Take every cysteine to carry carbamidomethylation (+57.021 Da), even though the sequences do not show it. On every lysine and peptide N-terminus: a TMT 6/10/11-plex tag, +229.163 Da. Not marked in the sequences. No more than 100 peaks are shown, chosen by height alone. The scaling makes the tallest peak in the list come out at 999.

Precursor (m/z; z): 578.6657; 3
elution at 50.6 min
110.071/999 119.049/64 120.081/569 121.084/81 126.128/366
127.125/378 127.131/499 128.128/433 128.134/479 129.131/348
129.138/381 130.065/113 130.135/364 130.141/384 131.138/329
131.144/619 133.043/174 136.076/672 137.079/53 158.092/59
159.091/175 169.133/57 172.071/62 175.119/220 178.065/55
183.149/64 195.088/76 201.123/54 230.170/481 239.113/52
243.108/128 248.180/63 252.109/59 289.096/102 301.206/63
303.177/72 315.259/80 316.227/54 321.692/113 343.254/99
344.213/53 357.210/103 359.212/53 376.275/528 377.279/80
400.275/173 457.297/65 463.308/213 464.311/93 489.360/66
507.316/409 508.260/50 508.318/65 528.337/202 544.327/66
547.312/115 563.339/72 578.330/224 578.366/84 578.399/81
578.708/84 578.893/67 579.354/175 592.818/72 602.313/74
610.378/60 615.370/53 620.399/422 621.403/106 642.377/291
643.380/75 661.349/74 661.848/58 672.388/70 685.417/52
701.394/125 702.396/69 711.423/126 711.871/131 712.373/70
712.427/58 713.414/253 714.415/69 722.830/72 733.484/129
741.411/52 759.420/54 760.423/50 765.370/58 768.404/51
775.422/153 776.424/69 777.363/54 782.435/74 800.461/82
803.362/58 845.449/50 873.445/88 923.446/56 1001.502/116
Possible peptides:
1. AVQNACQILMK (99%)
Precursor error: +1.1 ppm; Cleavages seen: 10 of 10; From protein: Aldehyde oxidase 3 (Aox3, G3X982); Position in protein: 1094-1104; Residues the ladder does not order: none
Annotated peaks: reporter at 131.144, y1 at 376.275, reporter at 127.131, intact tag at 230.170, reporter at 128.134, reporter at 128.128, y3 at 620.399, y2 at 507.316, reporter at 130.141, reporter at 129.138, reporter at 127.125, reporter at 126.128, reporter at 130.135, reporter at 129.131, reporter at 131.138, b4 at 642.377, b5 at 713.414, b3 at 528.337, C(cam) immonium at 133.043, b2 at 400.275, y4 at 733.484, b7 at 1001.502, y3 iso1 at 621.403, b6 at 873.445, y1 iso1 at 377.279, b4 iso1 at 643.380, b5 iso1 at 714.415, y2 iso1 at 508.318, b1 at 301.206, a5 at 685.417, a6 at 845.449
Likely also present: NISQSFTNFSK/3 at m/z 577.65, with b2 at 457.297, y2 at 463.308, b3 at 544.327, y3 at 610.378, b4 at 672.388, b5 at 759.420

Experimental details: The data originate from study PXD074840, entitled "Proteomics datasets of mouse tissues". Sample: Mus musculus. Tissue-resolved proteome and N-glycoproteome atlas of adult male and female C57BL/6N mice across many tissues. Each tissue was analysed as a TMT 11-plex set of five males and five females plus a pooled reference. Sample conditions: strain: C57BL/6N; sex: male and female mixed in TMT set. Proteins were proteolysed with trypsin. The instrument in this experiment was Orbitrap Exploris 240; ions were fragmented by HCD.